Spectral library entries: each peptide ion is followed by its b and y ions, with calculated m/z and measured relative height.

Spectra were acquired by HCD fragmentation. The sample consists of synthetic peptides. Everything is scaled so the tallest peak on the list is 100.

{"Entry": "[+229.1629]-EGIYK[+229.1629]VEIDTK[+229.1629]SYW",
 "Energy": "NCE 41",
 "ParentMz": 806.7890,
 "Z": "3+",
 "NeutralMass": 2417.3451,
 "m_z": [205.097, 359.213, 368.160, 416.234, 525.323, 529.318, 574.858, 639.379, 692.382, 695.921, 753.434, 803.958, 812.450, 863.993, 913.498, 945.524, 1002.066, 1028.525, 1030.577, 1049.640, 1141.609, 1148.708, 1270.652, 1277.751, 1369.720],
 "intensity": [34, 96, 7, 100, 64, 84, 31, 65, 44, 14, 66, 9, 22, 5, 50, 4, 3, 17, 12, 12, 10, 8, 10, 5, 5],
 "annotation": ["y(1)", "b(1)", "y(2)", "b(2)", "b(5)^2", "b(3)", "b(6)^2", "b(7)^2", "b(4)", "b(8)^2", "b(9)^2", "b(10)^2", "y(4)", "y(10)^2", "y(5)", "y(11)^2", "y(12)^2", "y(6)", "y(13)^2", "b(5)", "y(7)", "b(6)", "y(8)", "b(7)", "y(9)"]}

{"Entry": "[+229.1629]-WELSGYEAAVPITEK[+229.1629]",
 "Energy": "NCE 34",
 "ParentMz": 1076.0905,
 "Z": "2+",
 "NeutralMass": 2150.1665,
 "m_z": [376.276, 416.250, 505.318, 545.292, 606.366, 658.376, 719.450, 745.408, 802.430, 816.503, 915.571, 965.493, 986.608, 1057.646, 1094.536, 1165.573, 1186.688, 1236.610, 1335.678, 1349.751, 1406.773, 1493.805, 1545.815, 1606.889],
 "intensity": [24, 13, 10, 31, 22, 18, 2, 13, 10, 100, 12, 12, 9, 10, 15, 15, 6, 31, 34, 2, 4, 4, 2, 2],
 "annotation": ["y(1)", "b(1)", "y(2)", "b(2)", "y(3)", "b(3)", "y(4)", "b(4)", "b(5)", "y(5)", "y(6)", "b(6)", "y(7)", "y(8)", "b(7)", "b(8)", "y(9)", "b(9)", "b(10)", "y(10)", "y(11)", "y(12)", "b(12)", "y(13)"]}

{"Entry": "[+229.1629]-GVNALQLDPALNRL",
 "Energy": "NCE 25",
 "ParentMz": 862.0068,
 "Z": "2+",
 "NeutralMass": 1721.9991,
 "m_z": [287.192, 386.260, 402.246, 500.303, 571.340, 683.420, 684.424, 796.460, 798.447, 812.483, 911.531, 925.567, 1039.589, 1040.594, 1337.754],
 "intensity": [1, 4, 1, 2, 4, 100, 23, 4, 2, 4, 1, 2, 4, 50, 1],
 "annotation": ["b(1)", "b(2)", "y(3)", "b(3)", "b(4)", "y(6)", "b(5)", "b(13)^2", "y(7)", "b(6)", "y(8)", "b(7)", "y(9)", "b(8)", "y(12)"]}

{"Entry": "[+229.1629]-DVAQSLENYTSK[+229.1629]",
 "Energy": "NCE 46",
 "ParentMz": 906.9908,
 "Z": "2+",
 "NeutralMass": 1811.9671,
 "m_z": [345.197, 376.276, 444.266, 463.308, 515.303, 564.355, 643.361, 727.419, 730.393, 841.462, 843.477, 972.520, 1086.563],
 "intensity": [100, 12, 36, 11, 29, 6, 20, 3, 12, 2, 2, 2, 1],
 "annotation": ["b(1)", "y(1)", "b(2)", "y(2)", "b(3)", "y(3)", "b(4)", "y(4)", "b(5)", "y(5)", "b(6)", "b(7)", "b(8)"]}

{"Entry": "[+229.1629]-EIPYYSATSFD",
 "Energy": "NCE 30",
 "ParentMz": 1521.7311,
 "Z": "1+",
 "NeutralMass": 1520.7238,
 "m_z": [359.213, 472.297, 569.350, 732.413, 895.476, 982.508, 1050.442, 1053.545, 1154.593, 1241.625],
 "intensity": [82, 100, 11, 32, 32, 22, 13, 15, 12, 9],
 "annotation": ["b(1)", "b(2)", "b(3)", "b(4)", "b(5)", "b(6)", "y(9)", "b(7)", "b(8)", "b(9)"]}

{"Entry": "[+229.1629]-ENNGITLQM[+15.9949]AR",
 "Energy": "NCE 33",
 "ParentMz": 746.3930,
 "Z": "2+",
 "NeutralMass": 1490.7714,
 "m_z": [175.119, 359.213, 757.404, 858.452],
 "intensity": [100, 100, 100, 50],
 "annotation": ["y(1)", "b(1)", "b(5)", "b(6)"]}

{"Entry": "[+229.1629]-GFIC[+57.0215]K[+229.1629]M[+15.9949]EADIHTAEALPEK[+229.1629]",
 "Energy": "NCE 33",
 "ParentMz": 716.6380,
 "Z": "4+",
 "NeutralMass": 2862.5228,
 "m_z": [301.689, 358.231, 376.276, 505.318, 532.820, 592.977, 602.371, 606.338, 626.660, 650.339, 669.385, 670.859, 693.353, 706.378, 707.375, 715.455, 717.032, 754.727, 763.891, 786.492, 820.433, 888.963, 915.535, 986.572, 1039.526, 1075.045, 1087.620],
 "intensity": [19, 2, 12, 5, 1, 13, 100, 1, 17, 9, 3, 2, 48, 1, 1, 12, 58, 7, 29, 8, 14, 3, 5, 4, 1, 2, 3],
 "annotation": ["y(3)^2", "y(4)^2", "y(1)", "y(2)", "b(5)^2", "b(11)^3", "y(3)", "b(6)^2", "b(12)^3", "b(13)^3", "y(10)^2", "b(7)^2", "b(14)^3", "b(8)^2", "b(4)", "y(4)", "b(15)^3", "b(16)^3", "b(9)^2", "y(5)", "b(10)^2", "b(11)^2", "y(6)", "y(7)", "b(14)^2", "b(15)^2", "y(8)"]}

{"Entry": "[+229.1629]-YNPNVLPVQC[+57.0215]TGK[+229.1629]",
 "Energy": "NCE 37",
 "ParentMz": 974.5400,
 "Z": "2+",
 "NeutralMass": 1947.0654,
 "m_z": [376.276, 393.234, 433.297, 507.276, 509.781, 534.345, 604.329, 694.376, 718.372, 817.441, 822.434, 921.503, 930.525, 1018.555, 1027.577, 1126.646, 1131.639, 1230.708, 1344.751, 1441.803, 1555.846],
 "intensity": [33, 45, 24, 75, 2, 18, 7, 24, 48, 47, 24, 8, 36, 100, 2, 3, 21, 6, 3, 12, 2],
 "annotation": ["y(1)", "b(1)", "y(2)", "b(2)", "y(7)^2", "y(3)", "b(3)", "y(4)", "b(4)", "b(5)", "y(5)", "y(6)", "b(6)", "y(7)", "b(7)", "b(8)", "y(8)", "y(9)", "y(10)", "y(11)", "y(12)"]}

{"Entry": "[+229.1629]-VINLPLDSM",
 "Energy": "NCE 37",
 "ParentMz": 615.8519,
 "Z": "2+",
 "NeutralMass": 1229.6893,
 "m_z": [150.058, 237.090, 329.239, 352.117, 442.323, 556.366, 562.254, 669.450, 766.502, 879.586, 994.613],
 "intensity": [23, 23, 19, 2, 18, 100, 7, 98, 4, 8, 13],
 "annotation": ["y(1)", "y(2)", "b(1)", "y(3)", "b(2)", "b(3)", "y(5)", "b(4)", "b(5)", "b(6)", "b(7)"]}

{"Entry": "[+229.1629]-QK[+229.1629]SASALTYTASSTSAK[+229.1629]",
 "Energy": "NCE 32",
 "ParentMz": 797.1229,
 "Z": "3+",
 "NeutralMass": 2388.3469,
 "m_z": [358.229, 376.276, 401.763, 437.282, 447.313, 480.798, 516.316, 534.345, 572.858, 623.382, 635.393, 704.914, 715.487, 722.425, 755.438, 790.956, 802.519, 809.457, 834.472, 873.556, 880.494, 928.512, 960.588, 981.541, 1016.570, 1031.625, 1358.736, 1408.820],
 "intensity": [8, 44, 6, 17, 26, 53, 100, 41, 79, 86, 29, 20, 5, 37, 19, 5, 4, 51, 4, 7, 39, 1, 14, 30, 2, 21, 2, 3],
 "annotation": ["b(1)", "y(1)", "b(3)^2", "b(4)^2", "y(2)", "b(5)^2", "b(6)^2", "y(3)", "b(7)^2", "b(8)^2", "y(4)", "b(9)^2", "b(2)", "y(5)", "b(10)^2", "b(11)^2", "b(3)", "y(6)", "b(12)^2", "b(4)", "y(7)", "b(14)^2", "b(5)", "y(8)", "y(16)^2", "b(6)", "y(11)", "b(9)"]}